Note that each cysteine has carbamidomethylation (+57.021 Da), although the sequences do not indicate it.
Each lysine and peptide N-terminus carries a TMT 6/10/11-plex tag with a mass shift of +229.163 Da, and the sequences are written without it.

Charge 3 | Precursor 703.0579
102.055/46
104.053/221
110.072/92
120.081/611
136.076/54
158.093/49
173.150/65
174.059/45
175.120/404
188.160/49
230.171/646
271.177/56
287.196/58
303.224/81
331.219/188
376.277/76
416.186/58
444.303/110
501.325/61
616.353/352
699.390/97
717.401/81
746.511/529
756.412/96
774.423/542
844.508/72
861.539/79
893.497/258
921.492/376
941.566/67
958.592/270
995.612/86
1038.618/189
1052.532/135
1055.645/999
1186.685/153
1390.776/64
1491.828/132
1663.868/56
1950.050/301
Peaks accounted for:
* 175.120 = y(1) +R
* 746.511 = y(4) +KIT
* 861.539 = y(5) +D
* 958.592 = y(6) +P
* 1055.645 = y(7) +P
* 1186.685 = y(8) +M
* 1390.776 = y(10) +GF
* 1491.828 = y(11) +T
* 1663.868 = y(13) +GD
* 331.219 = b(1) +T
* 444.303 = b(2) +L
* 501.325 = b(3) +G
* 616.353 = b(4) +D
* 717.401 = b(5) +T
* 774.423 = b(6) +G
* 921.492 = b(7) +F
* 1052.532 = b(8) +M
* 158.093 = y(1)-NH3
* 844.508 = y(5)-NH3
* 941.566 = y(6)-NH3
* 1038.618 = y(7)-NH3
* 699.390 = b(5)-H2O
* 756.412 = b(6)-H2O
* 303.224 = a(1)
* 893.497 = a(7)
* 104.053 = immonium M
* 120.081 = immonium F
* 230.171 = tag ion
Suggested sequence: TLGDTGFMPPDKITR (99%)
Modifications: only the fixed ones; Elemental formula: C88[13C]8H157N21[15N]2O27S; Calculated monoisotopic mass: 2106.1549 Da; Intensity explained: 88%; Backbone bonds with an ion: 12 of 14; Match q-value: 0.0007; Protein match: Serine/threonine-protein phosphatase PGAM5, mitochondrial (PGAM5, Q96HS1); Organism: Homo sapiens; Observed mass: 2106.152 Da

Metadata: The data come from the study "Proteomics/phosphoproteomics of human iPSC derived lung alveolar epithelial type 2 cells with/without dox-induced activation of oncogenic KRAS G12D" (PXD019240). The sample comes from Homo sapiens. Conditions of this sample: strain: iPSC line with NKX2-1 GFP and SFTPC tdTomato reporters; material: iPSC-derived alveolar epithelial type 2 cells; genotype: doxycycline-inducible KRAS G12D in AAVS1; extract: whole proteome; tmt mix: doxycycline vs vehicle. Protein digestion was performed with trypsin. The spectra were recorded on Q Exactive HF-X. Note that fragments of known charge are reported as if singly charged.